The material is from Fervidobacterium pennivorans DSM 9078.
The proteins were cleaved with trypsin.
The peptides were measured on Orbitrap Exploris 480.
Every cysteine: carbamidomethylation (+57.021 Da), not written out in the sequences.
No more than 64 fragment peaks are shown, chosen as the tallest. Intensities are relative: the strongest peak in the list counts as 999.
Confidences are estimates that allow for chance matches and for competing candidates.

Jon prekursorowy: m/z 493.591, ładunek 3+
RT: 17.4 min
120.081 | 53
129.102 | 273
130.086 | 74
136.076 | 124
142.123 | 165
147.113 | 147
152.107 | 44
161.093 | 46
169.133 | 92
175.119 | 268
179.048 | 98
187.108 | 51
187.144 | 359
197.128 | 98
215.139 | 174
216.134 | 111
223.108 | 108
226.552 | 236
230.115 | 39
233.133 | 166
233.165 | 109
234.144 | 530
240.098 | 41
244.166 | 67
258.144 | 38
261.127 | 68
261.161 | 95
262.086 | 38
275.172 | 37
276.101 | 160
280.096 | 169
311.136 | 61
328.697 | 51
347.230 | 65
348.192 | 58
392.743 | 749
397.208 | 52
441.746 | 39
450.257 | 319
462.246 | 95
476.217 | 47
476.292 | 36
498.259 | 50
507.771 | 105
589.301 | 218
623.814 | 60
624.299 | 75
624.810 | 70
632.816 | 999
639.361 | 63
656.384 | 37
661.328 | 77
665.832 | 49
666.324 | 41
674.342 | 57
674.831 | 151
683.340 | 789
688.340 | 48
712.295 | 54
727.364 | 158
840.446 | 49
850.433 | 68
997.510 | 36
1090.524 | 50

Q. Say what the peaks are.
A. y1 +R 175.119; y5 656.384; y5 2+ 328.697; y6 2+ +K 392.743; y7 2+ +D 450.257; y8 2+ +D 507.771; y9 2+ +Y 589.301; y10 2+ +S 632.816; y11 2+ +T 683.340; b2 +IT 215.139; y5-NH3 639.361; y7-NH3 2+ 441.746; y8-NH3 997.510; y10-H2O 2+ 623.814; y10-NH3 2+ 624.299; y11-H2O 2+ 674.342; y11-NH3 2+ 674.831; b2-H2O 197.128; a2 187.144; imm(Y) 136.076

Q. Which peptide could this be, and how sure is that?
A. ITSYDDKPRVER
Confidence: 0.99
Likely interfering peptide: M(ox)LTQTYSK (2+), giving y1 147.113; y2 234.144; b2 261.127; y3 397.208; y4 498.259; y6 727.364; y7 840.446